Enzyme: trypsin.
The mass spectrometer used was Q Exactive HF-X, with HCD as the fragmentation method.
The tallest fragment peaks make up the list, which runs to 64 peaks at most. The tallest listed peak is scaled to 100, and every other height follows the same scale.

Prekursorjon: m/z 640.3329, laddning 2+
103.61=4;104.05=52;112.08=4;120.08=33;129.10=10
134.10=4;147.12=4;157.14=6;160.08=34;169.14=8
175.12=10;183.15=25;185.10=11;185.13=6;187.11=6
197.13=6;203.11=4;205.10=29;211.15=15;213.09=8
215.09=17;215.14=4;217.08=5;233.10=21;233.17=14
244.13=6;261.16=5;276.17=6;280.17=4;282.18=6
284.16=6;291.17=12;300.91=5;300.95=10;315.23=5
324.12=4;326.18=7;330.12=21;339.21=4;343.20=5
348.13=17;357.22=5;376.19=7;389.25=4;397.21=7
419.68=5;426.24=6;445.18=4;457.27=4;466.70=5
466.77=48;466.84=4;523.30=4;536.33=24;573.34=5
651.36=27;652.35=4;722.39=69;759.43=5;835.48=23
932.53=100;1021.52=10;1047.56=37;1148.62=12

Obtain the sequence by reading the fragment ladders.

The precursor at m/z 640.3329 with charge 2+ has a neutral mass of 1278.651 Da.

y ladder as read from the C-terminus, with water plus a proton (19.018) as the base:
y1 175.12: +156.10 = R
y2 276.17: +101.05 = T
y3 389.25: +113.08 = L/I
y4 536.33: +147.08 = F
y5 651.36: +115.03 = D
y6 722.39: +71.03 = A
y7 835.48: +113.09 = L/I
y8 932.53: +97.05 = P
y9 1047.56: +115.03 = D
y10 1148.62: +101.06 = T
From the last y ion to the whole peptide (MH+): 131.04 = M

The b-ion series, read from the N-terminus, with a start of 1.007 (one proton):
b2 233.10: +232.09 = a mass that would fit M + T
b3 348.13: +115.03 = D
b4 445.18: +97.05 = P

The matched peptide is MTDPIADFLTR, calculated mass 1278.628 Da. Note that the steps do not separate L from I.

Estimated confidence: confident
Interpreted peaks: 175.12 is y1, 276.17 is y2, 389.25 is y3, 536.33 is y4, 651.36 is y5, 326.18 is y5(2+), 722.39 is y6, 835.48 is y7, 932.53 is y8, 466.77 is y8(2+), 1047.56 is y9, 1148.62 is y10, 233.10 is b2, 348.13 is b3, 445.18 is b4, 215.09 is b2-H2O, 330.12 is b3-H2O, 205.10 is a2, 157.14 is IA-CO internal, 183.15 is PI-CO internal, 185.10 is DP-CO internal, 185.13 is IA internal, 197.13 is LT-H2O internal, 211.15 is PI internal, 213.09 is DP internal, 215.14 is LT internal, 217.08 is TD internal, 233.17 is FL-CO internal, 261.16 is FL internal, 282.18 is PIA internal, 376.19 is DFL internal, 397.21 is DPIA internal, 104.05 is immonium M, 120.08 is immonium F